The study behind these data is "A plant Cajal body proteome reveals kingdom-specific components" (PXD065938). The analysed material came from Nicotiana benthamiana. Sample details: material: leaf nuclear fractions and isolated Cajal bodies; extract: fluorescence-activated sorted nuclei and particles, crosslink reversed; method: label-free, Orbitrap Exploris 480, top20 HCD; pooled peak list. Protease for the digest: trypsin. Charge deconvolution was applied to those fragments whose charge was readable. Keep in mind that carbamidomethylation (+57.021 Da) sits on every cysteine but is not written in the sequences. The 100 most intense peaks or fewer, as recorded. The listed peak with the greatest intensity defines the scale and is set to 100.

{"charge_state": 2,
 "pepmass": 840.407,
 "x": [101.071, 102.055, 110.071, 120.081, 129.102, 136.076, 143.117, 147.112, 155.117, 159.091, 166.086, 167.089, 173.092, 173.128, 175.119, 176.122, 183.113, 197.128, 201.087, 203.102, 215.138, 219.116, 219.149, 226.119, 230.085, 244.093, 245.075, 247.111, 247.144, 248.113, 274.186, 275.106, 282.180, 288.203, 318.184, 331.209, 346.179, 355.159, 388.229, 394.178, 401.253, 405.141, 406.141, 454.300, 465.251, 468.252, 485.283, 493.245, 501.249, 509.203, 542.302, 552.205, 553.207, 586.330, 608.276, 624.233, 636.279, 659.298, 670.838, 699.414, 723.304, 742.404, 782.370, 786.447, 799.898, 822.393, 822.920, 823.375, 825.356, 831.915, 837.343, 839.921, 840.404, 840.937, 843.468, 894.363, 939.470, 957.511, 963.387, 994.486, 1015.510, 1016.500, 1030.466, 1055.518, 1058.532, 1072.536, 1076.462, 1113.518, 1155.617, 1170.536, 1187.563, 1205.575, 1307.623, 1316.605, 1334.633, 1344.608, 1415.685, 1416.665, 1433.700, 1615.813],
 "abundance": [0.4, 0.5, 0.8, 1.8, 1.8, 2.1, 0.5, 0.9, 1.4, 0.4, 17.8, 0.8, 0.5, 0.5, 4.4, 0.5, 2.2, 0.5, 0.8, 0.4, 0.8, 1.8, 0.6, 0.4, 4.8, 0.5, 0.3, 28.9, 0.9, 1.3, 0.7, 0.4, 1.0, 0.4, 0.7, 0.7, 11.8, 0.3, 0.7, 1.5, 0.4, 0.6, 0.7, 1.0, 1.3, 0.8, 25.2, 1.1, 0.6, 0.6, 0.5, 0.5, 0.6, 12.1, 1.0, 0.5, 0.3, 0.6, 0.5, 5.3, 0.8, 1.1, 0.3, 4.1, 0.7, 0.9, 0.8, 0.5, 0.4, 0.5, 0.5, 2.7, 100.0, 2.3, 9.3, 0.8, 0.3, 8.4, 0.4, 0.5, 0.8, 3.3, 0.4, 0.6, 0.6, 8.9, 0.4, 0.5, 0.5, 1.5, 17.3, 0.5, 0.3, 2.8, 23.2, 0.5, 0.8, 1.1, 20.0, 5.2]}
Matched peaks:
175.12	y1 +R
274.19	y2 +V
331.21	y3 +G
388.23	y4 +G
485.28	y5 +P
586.33	y6 +T
699.41	y7 +I
786.45	y8 +S
843.47	y9 +G
957.51	y10 +N
1072.54	y11 +D
1187.56	y12 +D
1334.63	y13 +F
1433.70	y14 +V
247.11	b2 +VM[Oxidation]
346.18	b3 +V
493.25	b4 +F
608.28	b5 +D
723.30	b6 +D
837.34	b7 +N
894.36	b8 +G
468.25	y5-NH3
1055.52	y11-NH3
1170.54	y12-NH3
1415.69	y14-H2O
1416.67	y14-NH3
183.11	b2-CH4SO
282.18	b3-CH4SO
963.39	b9-H2O
1076.46	b10-H2O
219.12	a2
318.18	a3
465.25	a4
840.40	precursor++
197.13	internal-IT-H2O
215.14	internal-IT
219.15	internal-VF-CO
247.14	internal-VF
394.18	internal-M[Oxidation]VF
509.20	internal-M[Oxidation]VFD
120.08	imm. F
176.12	y1 M+1
248.11	b2 M+1
Possible identities:
1. VM[Oxidation]VFDDNGSITPGGVR (99%)
Mods: oxidation on M2
Chemical formula: C71H114N20O25S
Calculated mass: 1678.7985 Da
Explained intensity: 81%
Cleavages seen: 14 of 15
From protein: Serine hydroxymethyltransferase (LOC107832456, A0A1S4DQU0)
Position in protein: 503-518
Measured neutral mass: 1678.799 Da
Stretches of unproven order: V1-M2